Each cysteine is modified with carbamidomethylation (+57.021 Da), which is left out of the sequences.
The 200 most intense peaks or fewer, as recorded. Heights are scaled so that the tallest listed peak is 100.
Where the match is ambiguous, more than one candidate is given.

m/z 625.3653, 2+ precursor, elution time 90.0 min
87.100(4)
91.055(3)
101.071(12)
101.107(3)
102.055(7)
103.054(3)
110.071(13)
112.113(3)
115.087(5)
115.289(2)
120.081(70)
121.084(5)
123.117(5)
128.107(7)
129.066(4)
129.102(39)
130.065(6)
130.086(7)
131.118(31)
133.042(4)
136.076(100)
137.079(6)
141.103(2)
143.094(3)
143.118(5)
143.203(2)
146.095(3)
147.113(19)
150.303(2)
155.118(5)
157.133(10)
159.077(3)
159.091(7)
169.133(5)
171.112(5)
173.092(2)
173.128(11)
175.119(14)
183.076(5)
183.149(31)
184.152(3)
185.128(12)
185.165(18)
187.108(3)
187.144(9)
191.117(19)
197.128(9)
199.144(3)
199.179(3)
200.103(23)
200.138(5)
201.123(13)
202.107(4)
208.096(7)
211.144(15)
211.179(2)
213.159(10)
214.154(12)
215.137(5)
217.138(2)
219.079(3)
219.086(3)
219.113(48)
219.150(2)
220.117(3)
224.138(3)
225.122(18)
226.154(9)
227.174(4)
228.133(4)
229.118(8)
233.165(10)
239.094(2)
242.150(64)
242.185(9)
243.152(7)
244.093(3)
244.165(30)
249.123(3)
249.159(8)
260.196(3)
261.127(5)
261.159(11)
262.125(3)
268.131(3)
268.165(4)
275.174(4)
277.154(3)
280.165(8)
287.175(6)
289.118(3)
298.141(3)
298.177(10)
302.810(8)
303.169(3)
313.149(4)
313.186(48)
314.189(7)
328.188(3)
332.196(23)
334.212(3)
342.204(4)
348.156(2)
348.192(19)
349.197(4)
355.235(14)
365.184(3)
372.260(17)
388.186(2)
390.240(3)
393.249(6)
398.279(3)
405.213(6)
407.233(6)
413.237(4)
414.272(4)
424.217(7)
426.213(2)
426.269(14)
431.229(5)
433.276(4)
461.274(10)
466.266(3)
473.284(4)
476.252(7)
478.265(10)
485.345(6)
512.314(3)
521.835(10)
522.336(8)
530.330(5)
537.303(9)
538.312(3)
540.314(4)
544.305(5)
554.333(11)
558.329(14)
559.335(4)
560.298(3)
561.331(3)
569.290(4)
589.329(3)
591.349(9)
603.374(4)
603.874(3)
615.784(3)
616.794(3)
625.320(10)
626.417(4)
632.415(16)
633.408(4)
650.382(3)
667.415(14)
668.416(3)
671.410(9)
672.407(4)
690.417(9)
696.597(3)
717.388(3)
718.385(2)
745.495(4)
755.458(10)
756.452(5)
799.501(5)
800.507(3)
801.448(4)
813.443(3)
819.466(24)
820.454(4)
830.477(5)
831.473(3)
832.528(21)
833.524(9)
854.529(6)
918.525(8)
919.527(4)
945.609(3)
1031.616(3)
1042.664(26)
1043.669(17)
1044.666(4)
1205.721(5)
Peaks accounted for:
147.113	y1
260.196	y2
407.233	y3
478.265	y4
591.349	y5
690.417	y6
819.466	y7
918.525	y8
1031.616	y9
219.113	b2
332.196	b3
560.298	b5
129.102	y1-H2O
130.086	y1-NH3
242.185	y2-H2O
414.272	y4-CH4SO
801.448	y7-H2O
854.529	y8-CH4SO
191.117	a2
101.107	immonium K
102.055	immonium E
120.081	immonium F
121.084	immonium F+i
220.117	b2+i
919.527	y8+i
Leading candidate: FALVEVIAM[Oxidation]IK - confident
Error: +0.7 ppm
Backbone bonds with an ion: 9 of 10
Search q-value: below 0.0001
Source protein: Cytoplasmic FMR1-interacting protein 1 (Cyfip1, Q7TMB8)
Taxon: Mus musculus
Neutral mass: 1248.716 Da
Residues whose order the peaks leave open: F1-A2
Likely also present: LQIAQLYPISIFIKPK/3 at m/z 624.72, with b2 242.150, y2 244.165, b3 355.235, y3 372.260, b4 426.269, y4 485.345, b5 554.333, y5 632.415, b6 667.415, y6 745.495, b7 830.477, y7 832.528, y8 945.609, y9 1042.664, y10 1205.721

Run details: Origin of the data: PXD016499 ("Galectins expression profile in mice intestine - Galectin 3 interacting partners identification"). Organism of origin: Mus musculus. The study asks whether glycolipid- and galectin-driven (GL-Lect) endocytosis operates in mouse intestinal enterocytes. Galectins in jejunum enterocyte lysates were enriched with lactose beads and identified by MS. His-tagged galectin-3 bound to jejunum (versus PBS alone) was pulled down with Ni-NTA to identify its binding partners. Conditions of this sample: strain: C57BL/6; material: jejunum enterocytes. Proteins were cut into peptides with trypsin. The data were collected using HCD fragmentation.